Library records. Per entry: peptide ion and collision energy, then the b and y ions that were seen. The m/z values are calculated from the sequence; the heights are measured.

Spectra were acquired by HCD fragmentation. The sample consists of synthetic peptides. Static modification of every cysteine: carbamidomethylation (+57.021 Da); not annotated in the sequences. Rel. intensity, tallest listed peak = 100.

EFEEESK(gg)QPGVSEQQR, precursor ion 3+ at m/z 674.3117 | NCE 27
BEGIN PEAKS
175.119,3 (y1)
277.118,9 (b2)
303.178,2 (y2)
324.159,2 (y5^2)
406.161,3 (b3)
431.236,6 (y3)
450.730,69 (y8^2)
514.760,2 (y9^2)
535.203,3 (b4)
560.279,8 (y4)
635.829,5 (y10^2)
647.311,56 (y5)
664.246,4 (b5)
679.345,10 (y11^2)
743.866,5 (y12^2)
746.379,12 (y6)
751.278,1 (b6)
803.401,19 (y7)
808.387,6 (y13^2)
872.908,11 (y14^2)
900.453,100 (y8)
993.416,3 (b7)
1028.512,8 (y9)
1121.475,6 (b8)
END PEAKS

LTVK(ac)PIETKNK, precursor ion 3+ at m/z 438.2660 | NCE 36
BEGIN PEAKS
147.113,12 (y1)
215.139,23 (b2)
245.653,4 (y4^2)
261.156,38 (y2)
291.186,1 (b5^2)
366.716,1 (y6^2)
389.251,22 (y3)
415.243,18 (y7^2)
484.313,8 (b4)
490.298,37 (y4)
500.295,20 (y8^2)
619.341,37 (y5)
732.425,19 (y6)
829.478,100 (y7)
999.583,12 (y8)
END PEAKS

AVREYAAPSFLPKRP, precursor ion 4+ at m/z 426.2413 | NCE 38
BEGIN PEAKS
116.071,3 (y1)
171.113,4 (b2)
249.163,10 (y4^2)
272.172,8 (y2)
305.705,4 (y5^2)
314.524,7 (y8^3)
327.214,11 (b3)
379.240,3 (y6^2)
400.267,19 (y3)
422.756,14 (y7^2)
456.257,18 (b4)
471.282,25 (y8^2)
497.319,100 (y4)
506.801,2 (y9^2)
610.404,26 (y5)
619.320,30 (b5)
690.357,39 (b6)
757.472,26 (y6)
761.394,4 (b7)
844.504,44 (y7)
941.557,5 (y8)
END PEAKS

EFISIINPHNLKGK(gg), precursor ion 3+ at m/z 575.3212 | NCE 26
BEGIN PEAKS
261.156,2 (y1)
277.118,15 (b2)
318.177,4 (y2)
390.202,2 (b3)
405.733,8 (y6^2)
446.272,2 (y3)
454.259,17 (y7^2)
511.281,12 (y8^2)
559.356,1 (y4)
567.823,40 (y9^2)
624.365,24 (y10^2)
667.881,100 (y11^2)
673.399,3 (y5)
724.423,36 (y12^2)
797.957,1 (y13^2)
810.458,1 (y6)
907.511,14 (y7)
1021.554,3 (y8)
1134.638,2 (y9)
END PEAKS

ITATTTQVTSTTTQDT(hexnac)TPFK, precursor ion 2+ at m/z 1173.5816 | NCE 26
BEGIN PEAKS
147.113,4 (y1)
215.139,5 (b2)
286.176,2 (b3)
294.181,3 (y2)
387.224,19 (b4)
391.234,100 (y3)
488.271,14 (b5)
492.282,28 (y4)
589.319,12 (b6)
717.378,43 (b7)
796.409,5 (y5)
816.446,85 (b8)
911.436,14 (y6)
917.494,27 (b9)
929.949,18 (y15^2)
1004.526,13 (b10)
1039.494,23 (y7)
1105.573,3 (b11)
1140.542,25 (y8)
1241.590,15 (y9)
1342.637,12 (y10)
1429.669,27 (y11)
1435.728,8 (b14)
1530.717,45 (y12)
1629.785,14 (y13)
1757.844,14 (y14)
1858.892,8 (y15)
END PEAKS

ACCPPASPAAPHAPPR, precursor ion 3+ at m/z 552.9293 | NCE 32
BEGIN PEAKS
175.119,3 (y1)
232.075,21 (b2)
289.164,2 (y5^2)
337.690,7 (y6^2)
369.224,13 (y3)
392.106,8 (b3)
440.262,7 (y4)
457.254,12 (y9^2)
500.770,11 (y10^2)
536.288,3 (y11^2)
577.320,3 (y5)
584.815,30 (y12^2)
633.341,100 (y13^2)
674.373,17 (y6)
713.356,3 (y14^2)
745.410,5 (y7)
816.448,3 (y8)
913.500,22 (y9)
1000.532,8 (y10)
1071.569,6 (y11)
1168.622,11 (y12)
END PEAKS

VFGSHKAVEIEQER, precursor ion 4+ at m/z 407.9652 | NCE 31
BEGIN PEAKS
175.119,41 (y1)
216.614,1 (y3^2)
243.134,3 (b7^3)
247.144,15 (b2)
304.166,35 (b3)
337.677,1 (y5^2)
364.198,7 (b7^2)
413.732,3 (b8^2)
432.220,100 (y3)
461.572,1 (y12^3)
478.253,11 (b9^2)
528.257,3 (b5)
534.795,2 (b10^2)
551.299,2 (y9^2)
561.263,64 (y4)
619.828,1 (y10^2)
656.352,4 (b6)
663.346,4 (b12^2)
674.347,15 (y5)
691.855,3 (y12^2)
727.389,9 (b7)
803.389,4 (y6)
826.457,3 (b8)
902.458,2 (y7)
955.500,10 (b9)
973.495,3 (y8)
END PEAKS

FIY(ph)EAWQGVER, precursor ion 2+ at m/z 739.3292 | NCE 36
BEGIN PEAKS
175.119,41 (y1)
261.160,32 (b2)
304.162,15 (y2)
403.230,3 (y3)
460.251,41 (y4)
504.189,40 (b3)
588.310,38 (y5)
633.232,11 (b4)
704.269,6 (b5)
774.389,63 (y6)
845.426,67 (y7)
974.469,51 (y8)
1217.499,100 (y9)
1330.583,3 (y10)
END PEAKS

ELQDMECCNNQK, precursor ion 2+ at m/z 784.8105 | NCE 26
BEGIN PEAKS
147.113,13 (y1)
243.134,12 (b2)
275.171,11 (y2)
371.193,15 (b3)
389.214,16 (y3)
486.219,19 (b4)
503.257,19 (y4)
542.204,6 (y8^2)
599.718,2 (y9^2)
617.260,10 (b5)
663.288,37 (y5)
663.747,55 (y10^2)
720.289,7 (y11^2)
746.303,9 (b6)
823.319,100 (y6)
952.361,96 (y7)
1066.364,7 (b8)
1083.402,46 (y8)
1180.407,6 (b9)
1198.429,86 (y9)
1294.450,2 (b10)
1326.487,18 (y10)
END PEAKS

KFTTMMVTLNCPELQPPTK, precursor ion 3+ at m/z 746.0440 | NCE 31
BEGIN PEAKS
147.113,5 (y1)
276.171,2 (b2)
345.213,11 (y3)
442.266,100 (y4)
455.256,23 (y8^2)
470.735,3 (b8^2)
535.271,7 (y9^2)
570.325,6 (y5)
609.307,7 (b5)
664.314,10 (b11^2)
683.409,10 (y6)
699.358,2 (y12^2)
740.347,14 (b6)
812.451,11 (y7)
839.415,18 (b7)
909.504,66 (y8)
930.457,2 (y16^2)
940.463,17 (b8)
1053.547,13 (b9)
1069.535,9 (y9)
1167.590,7 (b10)
1183.578,6 (y10)
END PEAKS

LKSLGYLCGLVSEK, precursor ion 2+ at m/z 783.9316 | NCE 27
BEGIN PEAKS
147.113,18 (y1)
242.186,47 (b2)
276.155,12 (y2)
329.218,17 (b3)
363.187,30 (y3)
442.302,7 (b4)
462.256,13 (y4)
632.361,7 (y6)
727.390,37 (y13^2)
792.392,20 (y7)
905.476,33 (y8)
1068.539,16 (y9)
1125.561,73 (y10)
1204.676,16 (b11)
1238.645,21 (y11)
1325.677,100 (y12)
1420.750,4 (b13)
END PEAKS

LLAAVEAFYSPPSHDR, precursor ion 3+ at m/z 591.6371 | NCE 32
BEGIN PEAKS
175.119,14 (y1)
227.175,59 (b2)
290.146,6 (y2)
298.213,19 (b3)
306.148,5 (y5^2)
354.675,37 (y6^2)
369.250,6 (b4)
398.191,7 (y7^2)
427.205,4 (y3)
468.318,2 (b5)
479.723,3 (y8^2)
514.237,4 (y4)
553.257,5 (y9^2)
588.775,5 (y10^2)
597.361,3 (b6)
611.290,31 (y5)
653.297,8 (y11^2)
668.398,3 (b7)
702.831,4 (y12^2)
708.342,100 (y6)
738.349,2 (y13^2)
773.868,5 (y14^2)
795.374,64 (y7)
815.466,2 (b8)
830.410,1 (y15^2)
958.438,47 (y8)
1105.506,26 (y9)
1176.543,15 (y10)
1305.586,8 (y11)
END PEAKS

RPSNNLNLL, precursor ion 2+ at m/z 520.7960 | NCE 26
BEGIN PEAKS
132.102,9 (y1)
245.186,20 (y2)
254.161,3 (b2)
285.143,6 (b5^2)
341.685,12 (b6^2)
359.229,3 (y3)
398.707,35 (b7^2)
455.249,38 (b8^2)
569.279,27 (b5)
682.363,31 (b6)
796.406,100 (b7)
909.490,22 (b8)
END PEAKS

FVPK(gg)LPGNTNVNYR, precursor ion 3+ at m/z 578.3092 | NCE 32
BEGIN PEAKS
175.119,7 (y1)
247.144,19 (b2)
338.182,9 (y2)
452.225,31 (y3)
517.754,10 (y9^2)
551.294,23 (y4)
574.296,3 (y10^2)
665.337,24 (y5)
695.365,2 (y11^2)
743.892,67 (y12^2)
766.384,11 (y6)
880.427,4 (y7)
937.449,10 (y8)
1034.501,100 (y9)
1147.585,29 (y10)
1389.723,2 (y11)
END PEAKS